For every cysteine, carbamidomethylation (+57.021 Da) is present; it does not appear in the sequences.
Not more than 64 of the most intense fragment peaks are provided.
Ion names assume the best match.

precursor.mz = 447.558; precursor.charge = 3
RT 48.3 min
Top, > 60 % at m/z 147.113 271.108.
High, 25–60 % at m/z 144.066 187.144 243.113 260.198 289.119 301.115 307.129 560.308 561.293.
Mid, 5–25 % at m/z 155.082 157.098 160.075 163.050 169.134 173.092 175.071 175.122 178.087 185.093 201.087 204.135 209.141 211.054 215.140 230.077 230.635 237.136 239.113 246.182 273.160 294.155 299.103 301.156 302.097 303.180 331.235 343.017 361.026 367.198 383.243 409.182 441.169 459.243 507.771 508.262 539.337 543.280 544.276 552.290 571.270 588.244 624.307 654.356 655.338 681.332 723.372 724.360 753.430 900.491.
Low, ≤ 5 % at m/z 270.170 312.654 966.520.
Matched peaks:
ion	m/z
y1	147.113
y2	246.182
y3	383.243
y5	539.337
y5^2	270.170
y6	654.356
y7	753.430
y8	900.491
b4	441.169
b5	588.244
y10-NH3^2	561.293
a2	175.071
Best match: DSTHFVDGVHVK (secure)
PTMs: none
Elemental formula: C59H89N17O19
Bond coverage: 7 of 11
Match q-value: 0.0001
Neutral mass: 1339.652 Da

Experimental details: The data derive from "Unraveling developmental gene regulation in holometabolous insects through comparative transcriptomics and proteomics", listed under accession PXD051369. Sample source (organism): Bombyx mori. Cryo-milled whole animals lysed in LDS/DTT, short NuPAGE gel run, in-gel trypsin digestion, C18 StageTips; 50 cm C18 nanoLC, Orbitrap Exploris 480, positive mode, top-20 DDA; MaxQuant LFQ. Digestion enzyme: trypsin. MS/MS on Orbitrap Exploris 480, fragmentation by HCD.